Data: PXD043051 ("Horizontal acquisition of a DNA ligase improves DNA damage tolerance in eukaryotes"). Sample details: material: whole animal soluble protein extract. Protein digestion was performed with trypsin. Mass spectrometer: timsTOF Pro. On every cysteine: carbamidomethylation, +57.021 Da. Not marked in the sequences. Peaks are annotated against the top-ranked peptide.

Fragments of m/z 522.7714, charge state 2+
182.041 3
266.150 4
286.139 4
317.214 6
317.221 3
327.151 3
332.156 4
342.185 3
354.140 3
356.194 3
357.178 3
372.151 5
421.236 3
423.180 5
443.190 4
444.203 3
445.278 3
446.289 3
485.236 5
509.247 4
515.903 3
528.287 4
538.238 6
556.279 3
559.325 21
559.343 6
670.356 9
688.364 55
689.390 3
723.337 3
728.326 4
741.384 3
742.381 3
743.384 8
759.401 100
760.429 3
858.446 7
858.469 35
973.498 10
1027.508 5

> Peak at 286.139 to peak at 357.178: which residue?
Observed difference: 71.039. Matching residue: alanine (A). Residue mass: 71.037.

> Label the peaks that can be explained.
759.401 is y7, 688.364 is y6, 858.469 is y8, 559.325 is y5, 973.498 is y9, 670.356 is y6-H2O, 372.151 is ENQ internal, 485.236 is ENQL internal, 286.139 is b3, 728.326 is b7, 443.190 is AENQ internal, 317.221 is y3, 742.381 is y7-NH3, 445.278 is y4, 357.178 is b4, 741.384 is y7-H2O, 354.140 is ENQ-H2O internal, 356.194 is NQL internal

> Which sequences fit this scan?
ADVAENQLGK
Certainty: confident

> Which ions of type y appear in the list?
y3, y4, y5, y6, y7, y8 and y9.

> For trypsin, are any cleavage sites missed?
Missed sites: 0.

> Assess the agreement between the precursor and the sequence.
With a calculated m/z of 522.7696, the error comes to +3.4 ppm.

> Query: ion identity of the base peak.
The ion at m/z 759.401 is y7, corresponding to the last 7 residues (AENQLGK), charge 1+.